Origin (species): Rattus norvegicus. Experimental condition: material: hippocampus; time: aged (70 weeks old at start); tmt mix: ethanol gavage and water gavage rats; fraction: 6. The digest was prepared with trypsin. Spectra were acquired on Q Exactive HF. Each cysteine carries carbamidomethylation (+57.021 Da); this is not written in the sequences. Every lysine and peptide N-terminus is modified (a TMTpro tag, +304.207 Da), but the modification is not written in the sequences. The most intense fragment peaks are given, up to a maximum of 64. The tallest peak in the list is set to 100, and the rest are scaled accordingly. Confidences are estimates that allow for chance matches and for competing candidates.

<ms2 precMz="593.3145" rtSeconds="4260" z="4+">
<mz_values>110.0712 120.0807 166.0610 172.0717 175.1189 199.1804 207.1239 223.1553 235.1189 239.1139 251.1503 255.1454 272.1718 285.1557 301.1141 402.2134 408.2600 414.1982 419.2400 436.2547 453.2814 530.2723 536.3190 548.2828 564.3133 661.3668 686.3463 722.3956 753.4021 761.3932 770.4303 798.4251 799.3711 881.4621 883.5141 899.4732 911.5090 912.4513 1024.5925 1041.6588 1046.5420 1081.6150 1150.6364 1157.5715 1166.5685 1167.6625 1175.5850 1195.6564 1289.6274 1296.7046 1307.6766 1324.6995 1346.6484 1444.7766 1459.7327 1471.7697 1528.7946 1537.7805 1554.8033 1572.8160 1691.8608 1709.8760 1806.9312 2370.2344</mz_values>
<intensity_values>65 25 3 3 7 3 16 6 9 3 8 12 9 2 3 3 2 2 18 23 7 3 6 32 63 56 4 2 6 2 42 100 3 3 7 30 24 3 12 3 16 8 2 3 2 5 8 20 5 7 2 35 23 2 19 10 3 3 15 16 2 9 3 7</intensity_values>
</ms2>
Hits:
#1 MQPHLLGNEFTHLEFPR, 0.99
Modifications: only the fixed ones | Calculated monoisotopic mass: 2369.2275 Da | Precursor error: +0.6 ppm | Explained intensity: 94% | Cleavages seen: 16 of 16 | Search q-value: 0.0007 | Protein match: Protein phosphatase 1H (Ppm1h, Q5M821) | Neutral mass: 2369.229 Da | Termini: one end was not made by the enzyme
Peak identities: y1 = 175.12 | y2 = 272.17 | y3 = 419.24 | y4 = 548.28 | y7 = 899.47 | y8 = 1046.54 | y9 = 1175.59 | y10 = 1289.63 | y11 = 1346.65 | y12 = 1459.73 | y15 = 1806.93 | b1 = 436.25 | b2 = 564.31 | b3 = 661.37 | b4 = 798.43 | b5 = 911.51 | b6 = 1024.59 | b7 = 1081.62 | b8 = 1195.66 | b9 = 1324.70 | b10 = 1471.77 | b11 = 1572.82 | b12 = 1709.88 | y2-NH3 = 255.15 | y3-NH3 = 402.21 | y4-H2O = 530.27 | y7-H2O = 881.46 | y9-H2O = 1157.57 | b9-NH3 = 1307.68 | b11-H2O = 1554.80 | b12-H2O = 1691.86 | a1 = 408.26 | a2 = 536.32 | a4 = 770.43 | a5 = 883.51 | a8 = 1167.66 | a9 = 1296.70 | p = 2370.23 | int. GN = 172.07 | int. PH-CO = 207.12 | int. HL-CO = 223.16 | int. PH = 235.12 | int. TH = 239.11 | int. HL = 251.15 | int. LGN = 285.16 | int. GNE = 301.11 | int. LGNE = 414.20 | imm(H) = 110.07 | imm(F) = 120.08